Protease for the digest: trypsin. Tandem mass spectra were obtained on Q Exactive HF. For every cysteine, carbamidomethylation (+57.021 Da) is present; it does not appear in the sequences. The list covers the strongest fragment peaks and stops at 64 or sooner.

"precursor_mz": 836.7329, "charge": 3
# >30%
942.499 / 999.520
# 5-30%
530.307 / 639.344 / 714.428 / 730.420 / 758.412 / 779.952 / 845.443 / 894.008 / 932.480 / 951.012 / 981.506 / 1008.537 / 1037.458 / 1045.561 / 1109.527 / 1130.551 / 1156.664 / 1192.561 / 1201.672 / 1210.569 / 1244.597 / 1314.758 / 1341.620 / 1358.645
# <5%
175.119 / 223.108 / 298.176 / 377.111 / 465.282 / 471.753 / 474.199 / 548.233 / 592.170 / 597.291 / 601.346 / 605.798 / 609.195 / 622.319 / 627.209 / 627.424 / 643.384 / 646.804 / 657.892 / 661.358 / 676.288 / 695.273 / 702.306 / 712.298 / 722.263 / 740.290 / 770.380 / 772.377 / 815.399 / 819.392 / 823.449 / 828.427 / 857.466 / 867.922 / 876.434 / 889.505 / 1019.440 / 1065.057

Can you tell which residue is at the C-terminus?
R (arginine).

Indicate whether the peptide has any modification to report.
Yes. Modification entry: oxidation on M5.

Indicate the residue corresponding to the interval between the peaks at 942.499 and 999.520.
It works out to 57.021, which fits glycine (G) (residue mass 57.021).

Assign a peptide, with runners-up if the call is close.
SYNDM[Oxidation]LPSILNNMGPDSLNQLR - very strong, 99%

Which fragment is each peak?
999.520,y(9)
942.499,y(8)
730.420,y(6)
1130.551,y(10)
845.443,y(7)
1358.645,y(12)
1244.597,y(11)
981.506,y(9)-H2O
1341.620,y(12)-NH3
1037.458,b(9)
639.344,internal PSILNN
530.307,y(4)
643.384,y(5)
1019.440,b(9)-H2O
712.298,a(6)
740.290,b(6)
676.288,b(6)-CH4SO
223.108,a(2)
876.434,y(16)-NH3++
815.399,parent-CH4SO+++
627.209,b(5)
377.111,internal NDM[Oxidation]
471.753,y(8)++
609.195,b(5)-H2O
175.119,y(1)
298.176,internal LPS